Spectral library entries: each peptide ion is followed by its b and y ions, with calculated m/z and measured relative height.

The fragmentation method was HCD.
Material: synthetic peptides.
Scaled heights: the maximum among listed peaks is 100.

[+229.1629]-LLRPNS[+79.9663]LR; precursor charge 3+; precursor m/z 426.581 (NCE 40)
1) 175.119=100 [y1]
2) 343.254=86 [b1]
3) 456.338=45 [b2]
4) 306.723=44 [b3++]
5) 288.203=39 [y2]
6) 412.271=32 [b5++]
7) 355.250=12 [b4++]

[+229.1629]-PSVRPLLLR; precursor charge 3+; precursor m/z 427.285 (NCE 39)
1) 175.119=100 [y1]
2) 611.424=90 [y5]
3) 414.255=68 [b2]
4) 335.216=42 [b4++]
5) 440.284=36 [b6++]
6) 496.826=36 [b7++]
7) 401.287=29 [y3]
8) 513.323=25 [b3]
9) 553.368=23 [b8++]
10) 514.371=22 [y4]
11) 288.203=12 [y2]
12) 306.216=10 [y5++]
13) 384.266=9 [y6++]
14) 477.316=9 [y8++]
15) 383.742=4 [b5++]
16) 433.800=3 [y7++]
17) 992.645=2 [b7]
18) 879.561=1 [b6]

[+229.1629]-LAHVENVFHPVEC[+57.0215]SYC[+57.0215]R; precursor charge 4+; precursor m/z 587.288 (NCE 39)
1) 447.256=100 [b6++]
2) 414.291=84 [b2]
3) 874.318=67 [y6]
4) 551.350=65 [b3]
5) 1070.439=60 [y8]
6) 496.790=58 [b7++]
7) 276.179=50 [b3++]
8) 745.276=28 [y5]
9) 175.119=27 [y1]
10) 973.387=27 [y7]
11) 390.234=23 [b5++]
12) 343.254=17 [b1]
13) 585.245=14 [y4]
14) 992.573=13 [b7]
15) 1139.641=13 [b8]
16) 535.723=12 [y8++]
17) 325.713=11 [b4++]
18) 638.854=10 [b9++]
19) 1207.498=10 [y9]
20) 650.419=9 [b4]
21) 570.324=8 [b8++]
22) 893.504=8 [b6]
23) 335.150=6 [y2]
24) 604.253=6 [y9++]
25) 779.461=6 [b5]
26) 498.213=5 [y3]
27) 848.864=4 [y13++]

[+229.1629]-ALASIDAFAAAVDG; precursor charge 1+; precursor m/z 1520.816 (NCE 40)
1) 800.472=100 [b6]
2) 301.207=97 [b1]
3) 414.291=87 [b2]
4) 485.328=72 [b3]
5) 572.361=65 [b4]
6) 871.509=28 [b7]
7) 685.445=12 [b5]
8) 1018.577=11 [b8]
9) 1089.614=6 [b9]

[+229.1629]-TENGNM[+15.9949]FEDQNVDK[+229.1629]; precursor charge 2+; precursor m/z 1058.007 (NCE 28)
1) 376.276=100 [y1]
2) 832.473=33 [y5]
3) 460.260=20 [b2]
4) 491.303=20 [y2]
5) 574.303=13 [b3]
6) 947.500=13 [y6]
7) 1283.541=13 [b9]
8) 331.218=7 [b1]
9) 590.371=7 [y3]
10) 704.414=7 [y4]
11) 745.368=7 [b5]